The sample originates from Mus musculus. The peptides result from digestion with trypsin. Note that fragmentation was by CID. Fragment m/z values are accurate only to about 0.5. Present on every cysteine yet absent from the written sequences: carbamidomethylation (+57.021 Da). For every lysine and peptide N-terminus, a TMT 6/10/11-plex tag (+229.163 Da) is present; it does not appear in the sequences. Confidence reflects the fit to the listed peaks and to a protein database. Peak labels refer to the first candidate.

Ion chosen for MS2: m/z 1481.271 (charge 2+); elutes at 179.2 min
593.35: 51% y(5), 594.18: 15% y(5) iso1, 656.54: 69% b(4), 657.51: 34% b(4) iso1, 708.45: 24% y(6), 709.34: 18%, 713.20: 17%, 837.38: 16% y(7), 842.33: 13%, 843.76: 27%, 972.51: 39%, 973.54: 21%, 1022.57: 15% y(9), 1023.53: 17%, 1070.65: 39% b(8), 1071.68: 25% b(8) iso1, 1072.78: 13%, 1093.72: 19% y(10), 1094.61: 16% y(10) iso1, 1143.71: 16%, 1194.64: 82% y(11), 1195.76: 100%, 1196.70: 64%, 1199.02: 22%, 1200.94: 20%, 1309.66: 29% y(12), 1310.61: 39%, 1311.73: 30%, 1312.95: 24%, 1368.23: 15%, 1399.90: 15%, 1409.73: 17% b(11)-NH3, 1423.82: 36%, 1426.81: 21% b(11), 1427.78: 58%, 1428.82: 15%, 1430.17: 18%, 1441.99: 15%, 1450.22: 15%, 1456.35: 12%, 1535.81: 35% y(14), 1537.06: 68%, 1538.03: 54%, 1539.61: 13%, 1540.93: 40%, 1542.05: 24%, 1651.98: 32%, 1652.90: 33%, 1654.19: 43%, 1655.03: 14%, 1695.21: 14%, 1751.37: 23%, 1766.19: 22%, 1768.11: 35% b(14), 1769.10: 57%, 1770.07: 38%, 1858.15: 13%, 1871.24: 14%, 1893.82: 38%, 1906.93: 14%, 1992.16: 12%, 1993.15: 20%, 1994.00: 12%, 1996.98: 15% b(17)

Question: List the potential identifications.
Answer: VVLDGEEVQIDILDTAGQEDYAAIR (confidence 99%)

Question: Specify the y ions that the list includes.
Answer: y5, y6, y7, y9, y10, y11, y12 and y14.

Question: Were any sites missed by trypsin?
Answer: Zero.

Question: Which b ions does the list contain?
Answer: b4, b8, b11, b14 and b17.